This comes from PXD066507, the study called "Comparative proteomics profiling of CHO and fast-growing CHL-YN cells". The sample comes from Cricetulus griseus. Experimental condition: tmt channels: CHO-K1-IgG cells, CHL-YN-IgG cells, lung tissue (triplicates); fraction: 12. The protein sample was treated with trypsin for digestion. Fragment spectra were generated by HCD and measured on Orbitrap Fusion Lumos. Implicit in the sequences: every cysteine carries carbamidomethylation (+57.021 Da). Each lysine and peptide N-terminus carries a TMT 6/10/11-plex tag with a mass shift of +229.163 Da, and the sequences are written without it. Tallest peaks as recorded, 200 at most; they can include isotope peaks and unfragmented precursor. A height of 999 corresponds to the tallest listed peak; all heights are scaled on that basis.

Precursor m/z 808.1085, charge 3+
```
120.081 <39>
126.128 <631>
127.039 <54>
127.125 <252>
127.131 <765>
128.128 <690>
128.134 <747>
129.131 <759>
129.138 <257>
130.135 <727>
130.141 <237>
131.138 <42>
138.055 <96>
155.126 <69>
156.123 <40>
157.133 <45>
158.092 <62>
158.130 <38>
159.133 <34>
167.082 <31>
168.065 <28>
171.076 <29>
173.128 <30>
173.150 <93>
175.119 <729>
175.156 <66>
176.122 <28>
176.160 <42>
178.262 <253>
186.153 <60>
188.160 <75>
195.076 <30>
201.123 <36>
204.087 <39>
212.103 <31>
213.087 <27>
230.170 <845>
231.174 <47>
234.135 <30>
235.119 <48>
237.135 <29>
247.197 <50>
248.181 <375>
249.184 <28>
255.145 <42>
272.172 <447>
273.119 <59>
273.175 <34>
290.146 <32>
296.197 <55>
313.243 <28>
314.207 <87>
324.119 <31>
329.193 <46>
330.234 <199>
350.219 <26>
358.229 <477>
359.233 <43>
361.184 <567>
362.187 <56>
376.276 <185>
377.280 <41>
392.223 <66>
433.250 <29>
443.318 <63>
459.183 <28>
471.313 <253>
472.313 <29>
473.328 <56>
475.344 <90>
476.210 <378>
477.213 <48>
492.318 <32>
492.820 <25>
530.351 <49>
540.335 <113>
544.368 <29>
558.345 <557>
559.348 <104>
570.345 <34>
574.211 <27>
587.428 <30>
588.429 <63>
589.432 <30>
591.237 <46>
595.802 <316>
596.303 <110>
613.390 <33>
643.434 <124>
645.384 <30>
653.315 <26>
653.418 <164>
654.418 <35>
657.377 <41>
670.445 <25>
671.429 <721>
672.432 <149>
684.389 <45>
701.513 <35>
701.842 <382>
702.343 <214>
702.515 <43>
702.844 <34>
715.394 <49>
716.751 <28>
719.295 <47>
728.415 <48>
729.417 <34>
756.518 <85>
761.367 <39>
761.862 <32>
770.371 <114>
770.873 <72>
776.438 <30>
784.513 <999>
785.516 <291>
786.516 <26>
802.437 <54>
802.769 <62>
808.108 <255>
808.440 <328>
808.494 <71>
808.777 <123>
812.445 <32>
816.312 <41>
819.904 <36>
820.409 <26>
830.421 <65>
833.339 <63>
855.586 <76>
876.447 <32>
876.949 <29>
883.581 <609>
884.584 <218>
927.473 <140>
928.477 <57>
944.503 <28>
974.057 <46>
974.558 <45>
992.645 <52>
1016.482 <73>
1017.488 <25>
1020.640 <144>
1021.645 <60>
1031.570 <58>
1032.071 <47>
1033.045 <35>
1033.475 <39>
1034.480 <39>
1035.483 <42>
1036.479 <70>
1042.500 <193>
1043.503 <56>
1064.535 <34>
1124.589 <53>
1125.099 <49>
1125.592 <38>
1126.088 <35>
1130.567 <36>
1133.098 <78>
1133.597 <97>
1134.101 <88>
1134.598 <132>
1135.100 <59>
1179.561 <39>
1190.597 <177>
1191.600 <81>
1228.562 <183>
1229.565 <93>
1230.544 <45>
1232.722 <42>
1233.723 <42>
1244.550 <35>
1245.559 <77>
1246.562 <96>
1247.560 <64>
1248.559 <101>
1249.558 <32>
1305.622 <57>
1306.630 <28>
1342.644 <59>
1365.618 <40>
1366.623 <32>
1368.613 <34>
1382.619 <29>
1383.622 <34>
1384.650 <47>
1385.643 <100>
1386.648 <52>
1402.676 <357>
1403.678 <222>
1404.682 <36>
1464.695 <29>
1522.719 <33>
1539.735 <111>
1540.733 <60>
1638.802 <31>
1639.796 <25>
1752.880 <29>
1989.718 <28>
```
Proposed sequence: QLSILVHPDKNQDDADR 99%
Mods: only the fixed ones | Calculated mass: 2421.3018 Da | Mass error: +0.8 ppm | Intensity explained: 76% | Cleavages seen: 16 of 16 | Species: Cricetulus griseus | Stretches of unproven order: none
Assignments: 126.128 tag reporter, 127.125 tag reporter, 127.131 tag reporter, 128.128 tag reporter, 128.134 tag reporter, 129.131 tag reporter, 129.138 tag reporter, 130.135 tag reporter, 130.141 tag reporter, 131.138 tag reporter, 158.092 y1-NH3, 173.128 internal LS-CO, 175.119 y1, 176.122 y1+i, 201.123 internal LS, 213.087 internal PD, 230.170 whole tag, 231.174 whole tag+i, 235.119 internal HP, 237.135 internal VH, 273.119 y2-NH3, 290.146 y2, 296.197 internal LSI-H2O, 314.207 internal LSI, 330.234 a1, 350.219 internal LVH, 358.229 b1, 359.233 b1+i, 361.184 y3, 362.187 y3+i, 443.318 a2, 459.183 y4-NH3, 471.313 b2, 472.313 b2+i, 476.210 y4, 477.213 y4+i, 530.351 a3, 540.335 b3-H2O, 558.345 b3, 559.348 b3+i, 570.345 internal PDK, 574.211 y5-NH3, 591.237 y5, 595.802 y8²⁺, 596.303 y8²⁺+i, 643.434 a4, 653.315 y9²⁺, 653.418 b4-H2O, 654.418 b4-H2O+i, 671.429 b4, 672.432 b4+i, 684.389 internal PDKN, 701.842 y10²⁺, 702.343 y10²⁺+i, 702.844 y10²⁺+2i, 715.394 internal DKNQ, 719.295 y6, 756.518 a5, 761.367 y11-H2O²⁺, 761.862 y11-H2O²⁺+i, 770.371 y11²⁺, 770.873 y11²⁺+i, 784.513 b5, 785.516 b5+i, 786.516 b5+2i, 802.437 precursor-NH3³⁺, 802.769 precursor-NH3³⁺+i, 808.108 precursor³⁺, 808.440 precursor³⁺+i, 808.777 precursor³⁺+2i, 812.445 internal PDKNQ, 816.312 y7-NH3, 819.904 y12²⁺, 820.409 y12²⁺+i, 833.339 y7, 855.586 a6, 876.447 y13²⁺, 876.949 y13²⁺+i, 883.581 b6, 884.584 b6+i, 927.473 internal PDKNQD, 928.477 internal PDKNQD+i, 974.057 b13²⁺, 974.558 b13²⁺+i, 992.645 a7, 1020.640 b7, 1021.645 b7+i, 1031.570 b14²⁺, 1032.071 b14²⁺+i, 1033.045 y16²⁺, 1190.597 y8, 1191.600 y8+i, 1232.722 b9, 1233.723 b9+i, 1305.622 y9, 1306.630 y9+i, 1385.643 y10-NH3, 1386.648 y10-NH3+i, 1402.676 y10, 1403.678 y10+i, 1404.682 y10+2i, 1522.719 y11-NH3, 1539.735 y11, 1540.733 y11+i, 1638.802 y12, 1639.796 y12+i